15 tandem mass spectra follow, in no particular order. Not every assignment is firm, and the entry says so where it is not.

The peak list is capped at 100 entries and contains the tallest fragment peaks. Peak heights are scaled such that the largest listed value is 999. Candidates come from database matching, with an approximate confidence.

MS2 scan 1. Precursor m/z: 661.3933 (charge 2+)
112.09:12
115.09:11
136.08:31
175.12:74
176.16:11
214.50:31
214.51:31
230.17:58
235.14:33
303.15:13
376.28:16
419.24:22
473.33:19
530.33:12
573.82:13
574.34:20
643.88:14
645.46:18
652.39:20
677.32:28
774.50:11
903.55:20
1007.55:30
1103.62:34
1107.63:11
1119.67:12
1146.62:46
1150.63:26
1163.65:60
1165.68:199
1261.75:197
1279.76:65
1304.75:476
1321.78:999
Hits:
- VYREELK(tmt)R (highly likely)
Annotation: [(112.09, "Imm-R-NH3"), (136.08, "Imm-Y"), (175.12, "y1"), (230.17, "cleaved tag"), (235.14, "a2"), (419.24, "b3"), (530.33, "y6^2"), (574.34, "b7^2"), (645.46, "y3"), (652.39, "precursor-H2O^2"), (677.32, "b5"), (774.50, "y4"), (903.55, "y5"), (1321.78, "precursor")]

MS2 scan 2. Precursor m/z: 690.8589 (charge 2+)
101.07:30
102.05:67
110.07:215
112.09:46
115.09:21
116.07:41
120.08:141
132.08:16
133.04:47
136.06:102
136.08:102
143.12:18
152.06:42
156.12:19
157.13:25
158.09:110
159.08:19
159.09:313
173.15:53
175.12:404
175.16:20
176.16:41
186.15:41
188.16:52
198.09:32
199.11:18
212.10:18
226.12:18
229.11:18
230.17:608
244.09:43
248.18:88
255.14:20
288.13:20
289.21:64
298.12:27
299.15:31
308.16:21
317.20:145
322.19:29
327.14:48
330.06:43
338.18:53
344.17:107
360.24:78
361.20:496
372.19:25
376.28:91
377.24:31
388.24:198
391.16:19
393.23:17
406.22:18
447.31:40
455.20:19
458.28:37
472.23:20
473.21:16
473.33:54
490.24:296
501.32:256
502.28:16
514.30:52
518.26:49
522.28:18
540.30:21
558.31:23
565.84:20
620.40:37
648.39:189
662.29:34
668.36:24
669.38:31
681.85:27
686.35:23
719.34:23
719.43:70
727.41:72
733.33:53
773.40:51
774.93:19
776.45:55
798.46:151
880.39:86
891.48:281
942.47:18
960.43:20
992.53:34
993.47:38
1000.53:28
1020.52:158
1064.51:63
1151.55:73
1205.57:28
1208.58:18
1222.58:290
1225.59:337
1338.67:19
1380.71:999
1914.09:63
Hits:
- (tmt)-SALFAGN(deam)EWR (almost certain)
Annotation: [(102.05, "Imm-E"), (112.09, "Imm-R-NH3"), (120.08, "Imm-F"), (158.09, "y1-NH3"), (159.09, "Imm-W"), (175.12, "y1"), (230.17, "cleaved tag"), (244.09, "int. AGN(deam)"), (289.21, "a1"), (317.20, "b1"), (344.17, "y2-NH3"), (360.24, "a2"), (361.20, "y2"), (388.24, "b2"), (391.16, "int. FAGN(deam)"), (472.23, "y3-H2O"), (473.21, "y3-NH3"), (473.33, "a3"), (490.24, "y3"), (501.32, "b3"), (620.40, "a4"), (648.39, "b4"), (662.29, "y5"), (681.85, "precursor-H2O^2"), (719.43, "b5"), (733.33, "y6"), (776.45, "b6"), (880.39, "y7"), (891.48, "b7"), (992.53, "a8"), (993.47, "y8"), (1020.52, "b8"), (1064.51, "y9"), (1380.71, "precursor")]

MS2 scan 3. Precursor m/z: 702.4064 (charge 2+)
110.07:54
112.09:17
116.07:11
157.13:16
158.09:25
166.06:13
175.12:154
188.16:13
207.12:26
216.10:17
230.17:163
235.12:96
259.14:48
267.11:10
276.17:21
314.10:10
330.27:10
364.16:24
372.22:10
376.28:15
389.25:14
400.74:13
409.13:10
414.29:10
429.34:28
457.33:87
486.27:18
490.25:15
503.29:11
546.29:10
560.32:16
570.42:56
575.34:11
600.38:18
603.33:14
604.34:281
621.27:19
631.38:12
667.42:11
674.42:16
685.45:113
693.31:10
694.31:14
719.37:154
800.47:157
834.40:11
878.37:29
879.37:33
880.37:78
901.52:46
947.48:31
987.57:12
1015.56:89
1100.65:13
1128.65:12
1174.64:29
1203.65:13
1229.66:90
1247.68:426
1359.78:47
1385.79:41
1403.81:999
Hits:
- (tmt)-KVIDDTNITR (about even)
- K(tmt)VIDDTNITR (less likely)
Positional isomers that this scan does not fully resolve.
Annotation under the best match: [(112.09, "Imm-R-NH3"), (158.09, "y1-NH3"), (175.12, "y1"), (230.17, "cleaved tag"), (259.14, "y2-NH3"), (276.17, "y2"), (330.27, "a1"), (372.22, "y3-NH3"), (389.25, "y3"), (400.74, "b5^2"), (429.34, "a2"), (457.33, "b2"), (486.27, "y4-NH3"), (503.29, "y4"), (570.42, "b3"), (604.34, "y5"), (685.45, "b4"), (719.37, "y6"), (800.47, "b5"), (834.40, "y7"), (901.52, "b6"), (947.48, "y8"), (987.57, "a7"), (1015.56, "b7"), (1100.65, "a8"), (1128.65, "b8"), (1403.81, "precursor")]

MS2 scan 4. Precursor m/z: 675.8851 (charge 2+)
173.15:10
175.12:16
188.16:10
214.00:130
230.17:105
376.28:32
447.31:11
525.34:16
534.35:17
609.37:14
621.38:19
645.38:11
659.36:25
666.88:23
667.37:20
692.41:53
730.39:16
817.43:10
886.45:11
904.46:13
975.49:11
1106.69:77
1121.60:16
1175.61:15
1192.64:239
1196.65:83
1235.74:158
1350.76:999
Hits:
- DEGK(tmt)ASSAK(tmt) (almost certain)
Annotation: [(230.17, "cleaved tag"), (376.28, "y1"), (447.31, "y2"), (525.34, "y6^2"), (534.35, "y3"), (609.37, "y8-H2O^2"), (621.38, "y4"), (659.36, "b4"), (666.88, "precursor-H2O^2"), (667.37, "precursor-NH3^2"), (692.41, "y5"), (730.39, "b5"), (817.43, "b6"), (886.45, "b7-H2O"), (904.46, "b7"), (975.49, "b8"), (1106.69, "y7"), (1235.74, "y8"), (1350.76, "precursor")]

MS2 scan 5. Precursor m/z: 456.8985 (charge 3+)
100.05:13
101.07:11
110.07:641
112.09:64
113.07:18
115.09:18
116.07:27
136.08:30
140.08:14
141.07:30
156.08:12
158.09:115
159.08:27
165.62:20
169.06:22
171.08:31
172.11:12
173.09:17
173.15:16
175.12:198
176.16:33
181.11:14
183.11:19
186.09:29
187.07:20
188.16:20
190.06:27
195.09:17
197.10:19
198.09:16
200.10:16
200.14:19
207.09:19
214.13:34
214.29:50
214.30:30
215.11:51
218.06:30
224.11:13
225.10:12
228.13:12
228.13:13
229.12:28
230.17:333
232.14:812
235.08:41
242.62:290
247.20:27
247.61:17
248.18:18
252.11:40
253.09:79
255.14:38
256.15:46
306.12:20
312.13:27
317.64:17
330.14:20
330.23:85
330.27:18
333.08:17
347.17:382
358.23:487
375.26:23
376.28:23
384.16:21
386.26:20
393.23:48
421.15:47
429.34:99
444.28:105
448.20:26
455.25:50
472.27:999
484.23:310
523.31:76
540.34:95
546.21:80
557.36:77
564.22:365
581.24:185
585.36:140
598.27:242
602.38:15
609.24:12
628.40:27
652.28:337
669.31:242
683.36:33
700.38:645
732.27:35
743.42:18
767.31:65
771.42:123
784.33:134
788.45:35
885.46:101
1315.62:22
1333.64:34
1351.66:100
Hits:
- (tmt)-QNLDANHDGR (almost certain)
Annotation: [(101.07, "Imm-Q"), (110.07, "Imm-H"), (112.09, "Imm-R-NH3"), (158.09, "y1-NH3"), (159.08, "int. DA-CO"), (175.12, "y1"), (186.09, "int. AN"), (187.07, "int. DA"), (200.14, "int. NL-CO"), (214.13, "y2-H2O"), (215.11, "y2-NH3"), (224.11, "int. NH-CO"), (225.10, "int. HD-CO"), (228.13, "int. NL"), (229.12, "int. LD"), (230.17, "cleaved tag"), (232.14, "y2"), (242.62, "y4^2"), (252.11, "int. NH"), (253.09, "int. HD"), (330.14, "y3-NH3"), (330.23, "a1"), (347.17, "y3"), (358.23, "b1"), (384.16, "y7-NH3^2"), (444.28, "a2"), (455.25, "b2-NH3"), (472.27, "b2"), (484.23, "y4"), (557.36, "a3"), (581.24, "y5-NH3"), (585.36, "b3"), (598.27, "y5"), (652.28, "y6-NH3"), (669.31, "y6"), (683.36, "b4-NH3"), (700.38, "b4"), (743.42, "a5"), (767.31, "y7-NH3"), (771.42, "b5"), (784.33, "y7"), (885.46, "b6")]

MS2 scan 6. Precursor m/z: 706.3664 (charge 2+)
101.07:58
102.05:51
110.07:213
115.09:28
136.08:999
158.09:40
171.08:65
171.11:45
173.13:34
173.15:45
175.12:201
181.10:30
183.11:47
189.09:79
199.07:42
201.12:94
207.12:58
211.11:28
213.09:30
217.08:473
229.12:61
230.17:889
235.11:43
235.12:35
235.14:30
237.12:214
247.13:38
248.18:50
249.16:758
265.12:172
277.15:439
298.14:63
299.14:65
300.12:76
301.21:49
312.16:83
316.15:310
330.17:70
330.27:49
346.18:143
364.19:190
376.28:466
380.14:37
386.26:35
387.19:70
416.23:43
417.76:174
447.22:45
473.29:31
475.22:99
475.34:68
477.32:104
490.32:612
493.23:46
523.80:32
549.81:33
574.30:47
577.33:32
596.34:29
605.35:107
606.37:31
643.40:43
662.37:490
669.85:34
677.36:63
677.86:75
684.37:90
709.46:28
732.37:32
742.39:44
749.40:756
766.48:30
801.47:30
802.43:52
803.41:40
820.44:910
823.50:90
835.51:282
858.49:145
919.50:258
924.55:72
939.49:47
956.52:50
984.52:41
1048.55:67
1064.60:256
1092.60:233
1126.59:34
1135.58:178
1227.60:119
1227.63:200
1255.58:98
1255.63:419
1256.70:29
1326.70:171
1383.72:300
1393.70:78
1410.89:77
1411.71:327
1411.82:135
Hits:
- YLSEVASGDNK(tmt) (almost certain)
Annotation: [(102.05, "Imm-E"), (136.08, "Imm-Y"), (171.11, "int. VA"), (173.13, "int. LS-CO"), (183.11, "int. LS-H2O"), (189.09, "int. SE-CO"), (199.07, "int. SE-H2O"), (201.12, "int. LS"), (211.11, "int. EV-H2O"), (217.08, "int. SE"), (229.12, "int. EV"), (230.17, "cleaved tag"), (249.16, "a2"), (277.15, "b2"), (298.14, "int. SEV-H2O"), (312.16, "int. LSE-H2O"), (316.15, "int. SEV"), (330.17, "int. LSE"), (346.18, "b3-H2O"), (364.19, "b3"), (376.28, "y1"), (387.19, "int. SEVA"), (473.29, "y2-NH3"), (475.22, "b4-H2O"), (490.32, "y2"), (493.23, "b4"), (605.35, "y3"), (662.37, "y4"), (732.37, "y5-NH3"), (749.40, "y5"), (802.43, "y6-H2O"), (803.41, "y6-NH3"), (820.44, "y6"), (919.50, "y7"), (1048.55, "y8"), (1135.58, "y9")]

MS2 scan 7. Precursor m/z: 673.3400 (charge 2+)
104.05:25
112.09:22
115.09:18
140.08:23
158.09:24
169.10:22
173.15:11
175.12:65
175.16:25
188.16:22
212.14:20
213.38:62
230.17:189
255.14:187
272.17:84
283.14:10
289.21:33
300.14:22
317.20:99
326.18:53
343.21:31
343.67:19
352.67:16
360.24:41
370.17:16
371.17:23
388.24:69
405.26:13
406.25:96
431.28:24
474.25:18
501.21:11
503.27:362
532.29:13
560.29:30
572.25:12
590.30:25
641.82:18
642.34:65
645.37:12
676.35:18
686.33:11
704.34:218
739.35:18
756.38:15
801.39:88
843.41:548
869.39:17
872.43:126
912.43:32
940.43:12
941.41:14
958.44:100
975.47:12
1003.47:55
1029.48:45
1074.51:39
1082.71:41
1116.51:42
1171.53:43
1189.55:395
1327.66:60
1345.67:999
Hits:
- (tmt)-SAN(deam)SNPAMAPR (almost certain)
Annotation: [(104.05, "Imm-M"), (112.09, "Imm-R-NH3"), (158.09, "y1-NH3"), (169.10, "int. PA"), (175.12, "y1"), (230.17, "cleaved tag"), (255.14, "y2-NH3"), (272.17, "y2"), (283.14, "int. NPA"), (289.21, "a1"), (300.14, "int. PAM"), (317.20, "b1"), (326.18, "y3-NH3"), (343.21, "y3"), (360.24, "a2"), (370.17, "int. SNPA"), (371.17, "int. PAMA"), (388.24, "b2"), (474.25, "y4"), (503.27, "b3"), (590.30, "b4"), (642.34, "y6"), (676.35, "a5"), (686.33, "b5-H2O"), (704.34, "b5"), (739.35, "y7-NH3"), (756.38, "y7"), (801.39, "b6"), (843.41, "y8"), (872.43, "b7"), (940.43, "y9-H2O"), (941.41, "y9-NH3"), (958.44, "y9"), (975.47, "a8"), (1003.47, "b8"), (1029.48, "y10"), (1074.51, "b9"), (1345.67, "precursor")]

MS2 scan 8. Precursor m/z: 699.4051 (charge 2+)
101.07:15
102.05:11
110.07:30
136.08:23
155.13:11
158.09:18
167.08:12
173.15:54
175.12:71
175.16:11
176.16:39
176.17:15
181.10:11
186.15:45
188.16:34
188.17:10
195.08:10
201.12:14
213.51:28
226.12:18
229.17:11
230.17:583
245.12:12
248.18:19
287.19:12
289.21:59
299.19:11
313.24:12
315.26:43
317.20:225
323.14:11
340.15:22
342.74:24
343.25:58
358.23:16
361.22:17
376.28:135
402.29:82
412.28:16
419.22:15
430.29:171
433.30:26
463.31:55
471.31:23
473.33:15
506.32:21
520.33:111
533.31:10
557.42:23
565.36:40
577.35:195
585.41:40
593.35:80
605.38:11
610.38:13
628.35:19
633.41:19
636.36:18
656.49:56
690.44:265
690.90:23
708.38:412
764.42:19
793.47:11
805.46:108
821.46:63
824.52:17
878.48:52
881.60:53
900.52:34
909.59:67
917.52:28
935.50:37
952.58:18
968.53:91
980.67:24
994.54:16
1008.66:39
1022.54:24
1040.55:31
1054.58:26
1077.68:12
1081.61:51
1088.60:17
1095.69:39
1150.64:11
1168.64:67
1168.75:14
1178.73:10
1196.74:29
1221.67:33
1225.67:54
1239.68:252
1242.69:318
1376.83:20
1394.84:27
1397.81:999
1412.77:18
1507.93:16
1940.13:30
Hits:
- (tmt)-SLYN(deam)LGGSK(tmt) (almost certain)
Annotation: [(136.08, "Imm-Y"), (230.17, "cleaved tag"), (289.21, "a1"), (317.20, "b1"), (376.28, "y1"), (402.29, "a2"), (412.28, "b2-H2O"), (430.29, "b2"), (463.31, "y2"), (520.33, "y3"), (565.36, "a3"), (577.35, "y4"), (593.35, "b3"), (690.44, "y5"), (708.38, "b4"), (793.47, "a5"), (805.46, "y6"), (821.46, "b5"), (878.48, "b6"), (935.50, "b7"), (968.53, "y7"), (994.54, "a8"), (1022.54, "b8"), (1081.61, "y8"), (1397.81, "precursor")]

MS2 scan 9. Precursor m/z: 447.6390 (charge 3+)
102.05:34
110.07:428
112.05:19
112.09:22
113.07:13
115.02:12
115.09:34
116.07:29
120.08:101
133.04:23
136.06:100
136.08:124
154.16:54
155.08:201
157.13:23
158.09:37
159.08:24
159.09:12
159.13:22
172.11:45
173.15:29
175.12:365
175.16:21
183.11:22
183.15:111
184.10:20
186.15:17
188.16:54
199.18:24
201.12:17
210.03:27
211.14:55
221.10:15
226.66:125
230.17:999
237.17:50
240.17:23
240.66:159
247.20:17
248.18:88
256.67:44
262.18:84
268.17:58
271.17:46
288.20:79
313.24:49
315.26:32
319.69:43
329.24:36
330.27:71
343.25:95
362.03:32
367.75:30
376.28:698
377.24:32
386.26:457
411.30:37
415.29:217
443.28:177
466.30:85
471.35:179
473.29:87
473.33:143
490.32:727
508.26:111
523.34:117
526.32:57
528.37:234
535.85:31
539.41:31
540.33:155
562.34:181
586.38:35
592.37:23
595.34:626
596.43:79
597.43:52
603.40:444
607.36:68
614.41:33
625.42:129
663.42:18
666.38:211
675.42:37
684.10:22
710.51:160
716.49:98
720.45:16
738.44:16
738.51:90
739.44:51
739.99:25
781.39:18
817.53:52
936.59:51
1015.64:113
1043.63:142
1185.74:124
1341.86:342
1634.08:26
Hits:
- LK(tmt)GPLLNK(tmt) (almost certain)
Annotation: [(230.17, "cleaved tag"), (268.17, "int. GPL"), (376.28, "y1"), (471.35, "b2"), (473.29, "y2-NH3"), (490.32, "y2"), (528.37, "b3"), (586.38, "y3-NH3"), (597.43, "a4"), (603.40, "y3"), (614.41, "y7^2"), (625.42, "b4"), (710.51, "a5"), (716.49, "y4"), (738.51, "b5")]

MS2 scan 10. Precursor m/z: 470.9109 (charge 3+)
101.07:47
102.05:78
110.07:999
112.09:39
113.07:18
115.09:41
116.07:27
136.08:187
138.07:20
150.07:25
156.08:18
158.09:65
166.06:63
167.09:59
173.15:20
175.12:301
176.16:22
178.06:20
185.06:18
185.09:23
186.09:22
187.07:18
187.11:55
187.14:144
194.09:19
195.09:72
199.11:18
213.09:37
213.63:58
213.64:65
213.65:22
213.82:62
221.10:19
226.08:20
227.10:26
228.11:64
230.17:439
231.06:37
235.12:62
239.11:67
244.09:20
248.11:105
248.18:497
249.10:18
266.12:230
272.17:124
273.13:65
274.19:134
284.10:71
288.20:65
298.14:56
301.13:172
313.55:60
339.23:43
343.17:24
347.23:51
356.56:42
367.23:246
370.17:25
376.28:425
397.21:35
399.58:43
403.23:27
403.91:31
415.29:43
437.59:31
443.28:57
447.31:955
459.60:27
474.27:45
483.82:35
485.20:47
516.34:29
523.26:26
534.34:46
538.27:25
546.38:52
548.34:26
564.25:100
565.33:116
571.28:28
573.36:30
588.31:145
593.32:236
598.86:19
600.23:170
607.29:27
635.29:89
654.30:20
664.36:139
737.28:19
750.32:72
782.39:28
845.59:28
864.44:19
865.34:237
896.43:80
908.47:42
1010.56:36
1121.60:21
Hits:
- GAHPSGGADDVAK(tmt) (almost certain)
Annotation: [(101.07, "a2"), (110.07, "Imm-H"), (186.09, "int. GGA"), (230.17, "cleaved tag"), (244.09, "int. GAD"), (248.11, "b3-H2O"), (266.12, "b3"), (370.17, "int. PSGGA"), (376.28, "y1"), (447.31, "y2"), (485.20, "int. PSGGAD"), (546.38, "y3"), (564.25, "b7"), (607.29, "a8"), (635.29, "b8"), (750.32, "b9"), (865.34, "b10")]

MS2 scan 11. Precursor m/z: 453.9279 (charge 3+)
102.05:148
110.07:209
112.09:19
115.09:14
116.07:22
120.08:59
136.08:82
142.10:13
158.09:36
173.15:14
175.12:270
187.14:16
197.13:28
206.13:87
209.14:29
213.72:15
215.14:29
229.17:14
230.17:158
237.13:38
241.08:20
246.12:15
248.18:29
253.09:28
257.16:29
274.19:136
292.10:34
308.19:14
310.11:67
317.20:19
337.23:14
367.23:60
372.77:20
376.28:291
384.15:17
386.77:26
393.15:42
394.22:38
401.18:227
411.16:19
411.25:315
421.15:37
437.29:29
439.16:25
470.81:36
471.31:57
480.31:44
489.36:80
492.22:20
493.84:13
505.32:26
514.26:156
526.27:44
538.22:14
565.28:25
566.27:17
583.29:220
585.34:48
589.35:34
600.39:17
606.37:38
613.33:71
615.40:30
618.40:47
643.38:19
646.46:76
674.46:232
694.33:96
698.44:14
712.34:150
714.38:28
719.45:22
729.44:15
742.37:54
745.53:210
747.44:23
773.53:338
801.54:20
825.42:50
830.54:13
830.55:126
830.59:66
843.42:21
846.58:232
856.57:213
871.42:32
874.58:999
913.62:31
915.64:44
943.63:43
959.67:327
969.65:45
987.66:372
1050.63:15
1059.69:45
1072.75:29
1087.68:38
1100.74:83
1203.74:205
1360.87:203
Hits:
- REDLVEEIK(tmt) (highly likely)
Annotation: [(102.05, "Imm-E"), (112.09, "Imm-R-NH3"), (230.17, "cleaved tag"), (376.28, "y1"), (384.15, "b3-NH3"), (401.18, "b3"), (489.36, "y2"), (514.26, "b4"), (585.34, "a5"), (600.39, "y3-H2O"), (613.33, "b5"), (618.40, "y3"), (714.38, "a6"), (729.44, "y4-H2O"), (742.37, "b6"), (747.44, "y4"), (843.42, "a7"), (871.42, "b7")]

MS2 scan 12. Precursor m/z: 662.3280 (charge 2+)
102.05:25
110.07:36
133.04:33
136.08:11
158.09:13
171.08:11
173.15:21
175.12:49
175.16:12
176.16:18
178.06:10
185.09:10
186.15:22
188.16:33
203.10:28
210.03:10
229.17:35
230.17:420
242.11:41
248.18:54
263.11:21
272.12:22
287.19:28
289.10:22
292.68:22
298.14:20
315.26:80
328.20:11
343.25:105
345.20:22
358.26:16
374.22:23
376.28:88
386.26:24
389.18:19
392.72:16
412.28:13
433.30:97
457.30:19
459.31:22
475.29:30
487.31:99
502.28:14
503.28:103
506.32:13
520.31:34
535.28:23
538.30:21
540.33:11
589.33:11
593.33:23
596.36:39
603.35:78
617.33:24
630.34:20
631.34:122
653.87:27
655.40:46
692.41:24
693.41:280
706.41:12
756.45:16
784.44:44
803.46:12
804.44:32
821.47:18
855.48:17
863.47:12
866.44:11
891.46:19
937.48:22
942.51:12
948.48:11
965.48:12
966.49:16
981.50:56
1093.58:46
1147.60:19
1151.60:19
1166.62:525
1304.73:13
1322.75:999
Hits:
- (tmt)-GSLPAEASC(cam)TT isolated at M+1 (highly likely)
Annotation: [(102.05, "y1-H2O"), (133.04, "Imm-C(cam)"), (203.10, "y2-H2O"), (230.17, "cleaved tag"), (287.19, "b1"), (374.22, "b2"), (459.31, "a3"), (487.31, "b3"), (655.40, "b5"), (756.45, "a6"), (784.44, "b6"), (855.48, "b7"), (942.51, "b8")]

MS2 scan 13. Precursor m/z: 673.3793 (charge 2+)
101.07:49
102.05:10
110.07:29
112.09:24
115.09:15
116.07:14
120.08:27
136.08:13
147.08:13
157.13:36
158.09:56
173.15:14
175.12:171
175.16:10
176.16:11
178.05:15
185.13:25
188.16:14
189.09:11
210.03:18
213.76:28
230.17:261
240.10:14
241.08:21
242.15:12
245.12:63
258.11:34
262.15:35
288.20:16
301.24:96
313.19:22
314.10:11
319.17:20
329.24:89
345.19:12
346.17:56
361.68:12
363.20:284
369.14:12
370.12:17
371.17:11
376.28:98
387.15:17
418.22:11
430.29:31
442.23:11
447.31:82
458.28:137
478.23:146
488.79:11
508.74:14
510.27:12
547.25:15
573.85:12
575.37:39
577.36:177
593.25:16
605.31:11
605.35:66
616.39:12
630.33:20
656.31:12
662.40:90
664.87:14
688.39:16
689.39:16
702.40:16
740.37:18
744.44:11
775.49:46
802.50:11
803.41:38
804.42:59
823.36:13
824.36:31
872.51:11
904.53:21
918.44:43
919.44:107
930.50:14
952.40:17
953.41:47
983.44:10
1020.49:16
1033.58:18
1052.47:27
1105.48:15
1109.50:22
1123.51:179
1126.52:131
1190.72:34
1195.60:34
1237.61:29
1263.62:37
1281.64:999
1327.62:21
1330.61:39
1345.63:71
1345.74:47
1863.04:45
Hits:
- ALQEELSQAK(tmt) (highly likely)
Annotation: [(101.07, "Imm-Q"), (102.05, "Imm-E"), (157.13, "a2"), (185.13, "b2"), (230.17, "cleaved tag"), (313.19, "b3"), (376.28, "y1"), (430.29, "y2-NH3"), (442.23, "b4"), (447.31, "y2"), (575.37, "y3"), (662.40, "y4"), (775.49, "y5"), (904.53, "y6"), (1033.58, "y7")]

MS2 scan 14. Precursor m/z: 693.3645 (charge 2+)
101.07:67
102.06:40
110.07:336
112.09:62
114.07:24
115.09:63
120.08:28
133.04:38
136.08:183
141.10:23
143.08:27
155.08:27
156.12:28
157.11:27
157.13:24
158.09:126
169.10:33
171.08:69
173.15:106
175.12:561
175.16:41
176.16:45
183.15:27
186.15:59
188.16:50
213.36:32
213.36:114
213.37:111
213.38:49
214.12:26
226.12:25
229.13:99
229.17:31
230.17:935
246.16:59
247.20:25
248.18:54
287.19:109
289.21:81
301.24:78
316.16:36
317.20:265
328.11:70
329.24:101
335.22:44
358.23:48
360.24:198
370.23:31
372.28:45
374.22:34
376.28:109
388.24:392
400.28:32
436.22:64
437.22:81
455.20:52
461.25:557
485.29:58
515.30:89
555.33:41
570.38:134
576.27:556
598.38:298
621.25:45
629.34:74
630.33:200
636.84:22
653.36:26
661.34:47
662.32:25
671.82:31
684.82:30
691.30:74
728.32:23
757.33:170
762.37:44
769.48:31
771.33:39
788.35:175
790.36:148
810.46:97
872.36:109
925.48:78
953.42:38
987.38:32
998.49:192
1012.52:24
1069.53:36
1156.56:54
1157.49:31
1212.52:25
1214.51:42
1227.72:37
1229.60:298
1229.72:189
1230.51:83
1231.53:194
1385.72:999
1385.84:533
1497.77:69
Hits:
- (tmt)-SAPLPN(deam)DSQAR (almost certain)
Annotation: [(101.07, "Imm-Q"), (112.09, "Imm-R-NH3"), (157.11, "y1-H2O"), (158.09, "y1-NH3"), (175.12, "y1"), (229.13, "y2-NH3"), (230.17, "cleaved tag"), (246.16, "y2"), (289.21, "a1"), (317.20, "b1"), (328.11, "int. PN(deam)D"), (360.24, "a2"), (370.23, "b2-H2O"), (374.22, "y3"), (388.24, "b2"), (461.25, "y4"), (485.29, "b3"), (570.38, "a4"), (576.27, "y5"), (598.38, "b4"), (691.30, "y6"), (771.33, "y7-NH3"), (788.35, "y7"), (810.46, "b6"), (925.48, "b7"), (998.49, "y9"), (1012.52, "b8"), (1069.53, "y10"), (1385.72, "precursor")]

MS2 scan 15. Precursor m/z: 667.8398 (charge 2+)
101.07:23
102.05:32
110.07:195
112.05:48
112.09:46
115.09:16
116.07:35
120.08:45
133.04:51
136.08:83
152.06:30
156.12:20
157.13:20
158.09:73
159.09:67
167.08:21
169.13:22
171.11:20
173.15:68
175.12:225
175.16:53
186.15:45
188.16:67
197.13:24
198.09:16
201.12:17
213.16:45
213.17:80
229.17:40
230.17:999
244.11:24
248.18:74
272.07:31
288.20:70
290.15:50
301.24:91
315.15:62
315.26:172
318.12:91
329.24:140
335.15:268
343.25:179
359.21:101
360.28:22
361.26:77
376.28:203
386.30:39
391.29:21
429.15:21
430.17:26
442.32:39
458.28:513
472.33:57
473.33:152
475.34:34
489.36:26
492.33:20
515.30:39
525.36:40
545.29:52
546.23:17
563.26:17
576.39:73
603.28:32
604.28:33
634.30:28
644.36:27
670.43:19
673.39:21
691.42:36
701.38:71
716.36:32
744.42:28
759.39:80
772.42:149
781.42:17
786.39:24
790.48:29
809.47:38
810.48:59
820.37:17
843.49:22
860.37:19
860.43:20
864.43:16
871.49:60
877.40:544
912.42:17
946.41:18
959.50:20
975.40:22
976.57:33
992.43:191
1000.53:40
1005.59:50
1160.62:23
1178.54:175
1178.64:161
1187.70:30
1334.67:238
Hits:
- (tmt)-IN(deam)GWAVEC(cam)R (almost certain)
Annotation: [(102.05, "Imm-E"), (112.09, "Imm-R-NH3"), (133.04, "Imm-C(cam)"), (158.09, "y1-NH3"), (159.09, "Imm-W"), (175.12, "y1"), (230.17, "cleaved tag"), (315.15, "int. GWA"), (315.26, "a1"), (318.12, "y2-NH3"), (335.15, "y2"), (343.25, "b1"), (430.17, "int. N(deam)GWA"), (458.28, "b2"), (515.30, "b3"), (546.23, "y4-NH3"), (563.26, "y4"), (634.30, "y5"), (673.39, "a4"), (701.38, "b4"), (744.42, "a5"), (772.42, "b5"), (820.37, "y6"), (843.49, "a6"), (860.37, "y7-NH3"), (871.49, "b6"), (877.40, "y7"), (975.40, "y8-NH3"), (992.43, "y8"), (1000.53, "b7"), (1334.67, "precursor")]

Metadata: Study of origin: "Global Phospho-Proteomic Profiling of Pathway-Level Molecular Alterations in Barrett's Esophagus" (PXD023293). Sample source (organism): Homo sapiens. Digestion was done with trypsin. The instrument in this experiment was Q Exactive HF-X. The software merged each recognised isotope cluster into one peak at charge 1.